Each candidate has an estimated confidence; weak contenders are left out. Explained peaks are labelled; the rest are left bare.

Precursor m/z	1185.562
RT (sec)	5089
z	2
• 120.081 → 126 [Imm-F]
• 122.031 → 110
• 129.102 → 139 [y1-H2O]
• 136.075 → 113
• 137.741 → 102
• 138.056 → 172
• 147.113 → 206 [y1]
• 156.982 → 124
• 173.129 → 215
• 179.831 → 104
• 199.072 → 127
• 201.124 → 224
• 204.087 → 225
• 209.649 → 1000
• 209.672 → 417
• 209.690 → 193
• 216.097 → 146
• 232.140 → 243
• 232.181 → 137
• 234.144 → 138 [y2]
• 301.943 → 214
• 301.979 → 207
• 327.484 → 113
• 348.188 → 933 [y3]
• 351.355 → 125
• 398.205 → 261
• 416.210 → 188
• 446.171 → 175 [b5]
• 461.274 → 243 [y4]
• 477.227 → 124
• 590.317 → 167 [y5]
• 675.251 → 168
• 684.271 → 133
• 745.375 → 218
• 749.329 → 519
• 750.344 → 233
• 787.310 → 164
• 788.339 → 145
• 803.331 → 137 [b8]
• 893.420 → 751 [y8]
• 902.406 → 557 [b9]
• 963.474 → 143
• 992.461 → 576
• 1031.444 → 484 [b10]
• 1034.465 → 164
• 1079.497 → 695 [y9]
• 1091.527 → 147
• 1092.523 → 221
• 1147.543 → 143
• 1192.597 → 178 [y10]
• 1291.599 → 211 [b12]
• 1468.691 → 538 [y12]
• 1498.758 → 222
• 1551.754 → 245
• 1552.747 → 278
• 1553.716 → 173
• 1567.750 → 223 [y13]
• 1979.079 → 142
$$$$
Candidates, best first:
1. AAGMDNDKVEFLWSSEEINSK (confidence 0.90)
Cleavages seen: 12 of 20 | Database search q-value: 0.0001 | Source protein: Tyrosine--tRNA ligase 1, cytoplasmic (At2g33840, Q8S9J2) | Position in protein: 138-158 | Taxon: Arabidopsis thaliana | Precursor neutral mass: 2369.109 Da

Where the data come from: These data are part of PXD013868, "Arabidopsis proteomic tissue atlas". Source species: Arabidopsis thaliana. Conditions of this sample: strain: Columbia-0; genotype: wild type. The proteins were cleaved with trypsin. Instrument: Q Exactive HF; fragmentation: HCD.